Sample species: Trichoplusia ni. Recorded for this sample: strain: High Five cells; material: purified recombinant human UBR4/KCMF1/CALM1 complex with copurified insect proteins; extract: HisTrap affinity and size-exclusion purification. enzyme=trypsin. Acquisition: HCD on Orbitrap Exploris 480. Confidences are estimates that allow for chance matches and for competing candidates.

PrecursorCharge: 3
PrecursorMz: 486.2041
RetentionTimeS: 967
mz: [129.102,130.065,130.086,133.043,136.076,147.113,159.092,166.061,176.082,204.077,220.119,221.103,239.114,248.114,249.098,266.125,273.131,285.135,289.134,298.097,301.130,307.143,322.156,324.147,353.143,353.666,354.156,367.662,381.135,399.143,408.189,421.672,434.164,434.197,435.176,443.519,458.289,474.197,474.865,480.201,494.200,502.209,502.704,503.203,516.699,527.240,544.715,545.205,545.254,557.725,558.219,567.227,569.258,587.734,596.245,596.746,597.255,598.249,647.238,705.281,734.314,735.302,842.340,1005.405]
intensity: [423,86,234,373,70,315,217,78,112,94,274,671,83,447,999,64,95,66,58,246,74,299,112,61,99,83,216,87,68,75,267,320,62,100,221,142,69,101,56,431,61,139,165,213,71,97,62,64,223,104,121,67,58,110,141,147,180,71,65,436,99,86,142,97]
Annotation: y1-H2O at 129.10, y1-NH3 at 130.09, imm. C(cam) at 133.04, imm. Y at 136.08, y1 at 147.11, imm. W at 159.09, internal HT-H2O at 221.10, internal HT at 239.11, b2-H2O at 248.11, b2-NH3 at 249.10, b2 at 266.13, y4++ at 273.13, y2-H2O at 289.13, internal HC(+57.02) at 298.10, internal YH at 301.13, y2 at 307.14, internal HW at 324.15, y5++ at 353.14, b5-H2O++ at 367.66, internal C(+57.02)HT-H2O at 381.14, internal C(+57.02)HT at 399.14, y3 at 408.19, y6++ at 421.67, b3-H2O at 434.20, b3-NH3 at 435.18, y9+++ at 443.52, p-H2O+++ at 480.20, y7-H2O++ at 494.20, y7++ at 503.20, b7-NH3++ at 516.70, y4-H2O at 527.24, y4 at 545.25, b8-NH3++ at 567.23, y8-NH3++ at 587.73, y8++ at 596.25, y8++ isotope at 596.75, b4-H2O at 597.26, b4-NH3 at 598.25, b9-NH3++ at 647.24, y5 at 705.28, b5-H2O at 734.31, b5-NH3 at 735.30, y6 at 842.34, y7 at 1005.41
Proposed sequence: QHWYHC(+57.02)HTC(+57.02)K
Probability correct: 99%
Mods: carbamidomethylation on C6 and carbamidomethylation on C9
Chemical formula: C63H85N21O16S2
Monoisotopic mass: 1455.5925 Da
Explained intensity: 81%
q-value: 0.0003
Protein match: Protein purity of essence (LOC113494523, A0A7E5VK81)
Specificity: one end was not made by the enzyme